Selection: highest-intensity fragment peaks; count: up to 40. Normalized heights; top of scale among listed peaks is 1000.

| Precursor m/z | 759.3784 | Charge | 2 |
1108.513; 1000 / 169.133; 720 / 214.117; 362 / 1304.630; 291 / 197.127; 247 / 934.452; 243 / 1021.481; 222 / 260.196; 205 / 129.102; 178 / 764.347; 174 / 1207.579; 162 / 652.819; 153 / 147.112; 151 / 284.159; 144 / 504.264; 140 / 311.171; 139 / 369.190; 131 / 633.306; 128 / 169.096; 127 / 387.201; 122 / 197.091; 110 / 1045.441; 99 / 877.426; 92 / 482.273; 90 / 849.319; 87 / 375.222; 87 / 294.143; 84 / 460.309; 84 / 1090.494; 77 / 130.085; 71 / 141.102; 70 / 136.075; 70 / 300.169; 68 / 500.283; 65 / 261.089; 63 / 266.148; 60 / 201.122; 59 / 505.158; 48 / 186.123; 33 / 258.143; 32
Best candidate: VNPVSSGLMEEDLK
Posterior probability: 99%
Could also be: none
Formula: C64H108N16O24S | Share of listed intensity explained: 83% | Cleavages seen: 12 of 13
Identified fragments:
y(1): 147.112
y(2): 260.196
y(3): 375.222
y(4): 504.264
y(5): 633.306
y(6): 764.347
y(7): 877.426
y(8): 934.452
y(9): 1021.481
y(10): 1108.513
y(11): 1207.579
y(12): 1304.630
y(12)++: 652.819
b(2): 214.117
b(3): 311.171
y(1)-H2O: 129.102
y(1)-NH3: 130.085
y(10)-H2O: 1090.494
b(2)-NH3: 197.091
b(3)-NH3: 294.143
a(2): 186.123
int PV-CO: 169.133
int PV: 197.127
int SGL: 258.143
int ME: 261.089
int PVS-H2O: 266.148
int PVS: 284.159
int MEED: 505.158

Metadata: Source species: Mytilus edulis. The proteins were cleaved with trypsin. Acquired on Q Exactive.